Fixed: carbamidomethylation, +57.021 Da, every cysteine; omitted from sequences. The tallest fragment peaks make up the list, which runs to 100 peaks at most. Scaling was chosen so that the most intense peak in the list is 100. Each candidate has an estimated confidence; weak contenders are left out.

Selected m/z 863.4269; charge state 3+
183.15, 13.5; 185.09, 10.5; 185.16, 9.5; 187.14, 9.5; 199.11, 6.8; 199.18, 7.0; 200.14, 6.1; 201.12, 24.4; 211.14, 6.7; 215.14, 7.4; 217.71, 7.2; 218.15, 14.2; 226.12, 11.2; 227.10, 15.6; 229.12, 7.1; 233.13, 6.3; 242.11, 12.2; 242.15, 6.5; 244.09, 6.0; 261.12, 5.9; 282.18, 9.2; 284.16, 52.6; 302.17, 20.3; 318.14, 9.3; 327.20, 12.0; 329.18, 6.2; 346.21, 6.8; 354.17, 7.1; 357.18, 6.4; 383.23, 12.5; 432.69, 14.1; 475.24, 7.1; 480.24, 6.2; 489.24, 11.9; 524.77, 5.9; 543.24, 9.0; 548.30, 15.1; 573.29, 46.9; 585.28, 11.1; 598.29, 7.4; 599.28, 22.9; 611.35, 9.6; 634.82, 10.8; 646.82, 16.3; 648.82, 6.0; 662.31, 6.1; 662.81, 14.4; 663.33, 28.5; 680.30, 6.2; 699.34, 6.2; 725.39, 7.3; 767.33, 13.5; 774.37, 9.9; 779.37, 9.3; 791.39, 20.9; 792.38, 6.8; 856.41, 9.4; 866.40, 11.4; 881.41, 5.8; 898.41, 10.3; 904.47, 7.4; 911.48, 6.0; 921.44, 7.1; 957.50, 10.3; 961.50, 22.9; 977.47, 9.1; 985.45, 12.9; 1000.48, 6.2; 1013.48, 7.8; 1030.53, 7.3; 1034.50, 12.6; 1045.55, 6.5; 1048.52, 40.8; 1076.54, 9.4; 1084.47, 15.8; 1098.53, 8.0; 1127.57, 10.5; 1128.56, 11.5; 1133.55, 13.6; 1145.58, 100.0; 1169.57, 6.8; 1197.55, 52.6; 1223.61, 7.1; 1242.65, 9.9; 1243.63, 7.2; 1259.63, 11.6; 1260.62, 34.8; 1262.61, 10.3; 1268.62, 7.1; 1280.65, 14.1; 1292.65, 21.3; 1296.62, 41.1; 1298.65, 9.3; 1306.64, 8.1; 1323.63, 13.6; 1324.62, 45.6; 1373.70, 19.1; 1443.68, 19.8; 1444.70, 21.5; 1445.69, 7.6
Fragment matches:
m/z 218.15: y2
m/z 346.21: y3
m/z 548.30: y5
m/z 663.33: y6
m/z 791.39: y7
m/z 904.47: y8
m/z 961.50: y9
m/z 1048.52: y10
m/z 524.77: y10^2+
m/z 1145.58: y11
m/z 573.29: y11^2+
m/z 1292.65: y12
m/z 646.82: y12^2+
m/z 318.14: b3
m/z 898.41: b9
m/z 1084.47: b11
m/z 1197.55: b12
m/z 599.28: b12^2+
m/z 1296.62: b13
m/z 648.82: b13^2+
m/z 1443.68: b14
m/z 200.14: y2-H2O
m/z 201.12: y2-NH3
m/z 329.18: y3-NH3
m/z 774.37: y7-NH3
m/z 1030.53: y10-H2O
m/z 1127.57: y11-H2O
m/z 1128.56: y11-NH3
m/z 1373.70: y13-H2O
m/z 1268.62: a13
m/z 183.15: internal-PL-CO
m/z 185.09: internal-PS
m/z 211.14: internal-PL
m/z 242.11: internal-PSG
m/z 242.15: internal-LQ
m/z 244.09: internal-QD
m/z 357.18: internal-LQD
m/z 598.29: internal-PSGLQD
Call: YGPLSGGEHGELVFPSGLQDTTQAK
Confidence in the match: very strong, 99%
PTMs: none
Chemical formula: C114H174N30O39
Theoretical neutral mass: 2587.2554 Da
Error: +1.3 ppm
Share of listed intensity explained: 50%
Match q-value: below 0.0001
Organism: Danio rerio
Neutral mass: 2587.259 Da

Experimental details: Species of origin: Danio rerio. The sample was digested using trypsin. Run on Q Exactive.